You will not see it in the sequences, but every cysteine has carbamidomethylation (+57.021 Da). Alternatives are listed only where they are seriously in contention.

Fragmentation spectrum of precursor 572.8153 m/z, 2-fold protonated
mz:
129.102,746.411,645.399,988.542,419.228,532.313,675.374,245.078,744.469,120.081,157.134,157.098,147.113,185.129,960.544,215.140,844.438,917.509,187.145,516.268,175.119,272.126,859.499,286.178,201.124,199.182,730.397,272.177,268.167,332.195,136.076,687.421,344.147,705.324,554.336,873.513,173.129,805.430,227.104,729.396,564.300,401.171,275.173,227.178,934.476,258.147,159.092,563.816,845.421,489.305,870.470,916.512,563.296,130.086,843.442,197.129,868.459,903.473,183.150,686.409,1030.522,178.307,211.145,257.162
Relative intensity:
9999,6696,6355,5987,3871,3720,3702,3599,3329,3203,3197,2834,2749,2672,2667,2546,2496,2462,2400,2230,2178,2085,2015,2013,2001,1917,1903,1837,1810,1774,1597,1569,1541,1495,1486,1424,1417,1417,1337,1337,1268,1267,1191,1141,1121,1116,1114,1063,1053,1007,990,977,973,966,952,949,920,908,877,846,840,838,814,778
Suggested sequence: GVDEVLLSGQK
Confidence in the match: almost certain, 99%
Not ruled out: n/a
Modified residues: none; Monoisotopic mass: 1143.6136 Da; Matched intensity: 40%; Cleavages seen: 9 of 10; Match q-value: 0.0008; Neutral mass: 1143.616 Da
Identified fragments: 129.102 is a2; 130.086 is y1-NH3; 147.113 is y1; 157.098 is b2; 257.162 is y2-H2O; 258.147 is y2-NH3; 272.126 is b3; 275.173 is y2; 332.195 is y3; 344.147 is internal-VDE; 401.171 is b4; 419.228 is y4; 532.313 is y5; 563.816 is precursor-H2O 2+; 564.300 is precursor-NH3 2+; 645.399 is y6; 744.469 is y7; 870.470 is b9; 873.513 is y8; 988.542 is y9

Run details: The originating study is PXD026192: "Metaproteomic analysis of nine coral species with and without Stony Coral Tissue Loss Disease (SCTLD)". Experimental condition: organism: Diploria labyrinthiformis; material: coral nubbin (tissue with skeleton). Proteolytic enzyme: trypsin. The data come from Orbitrap Fusion Lumos.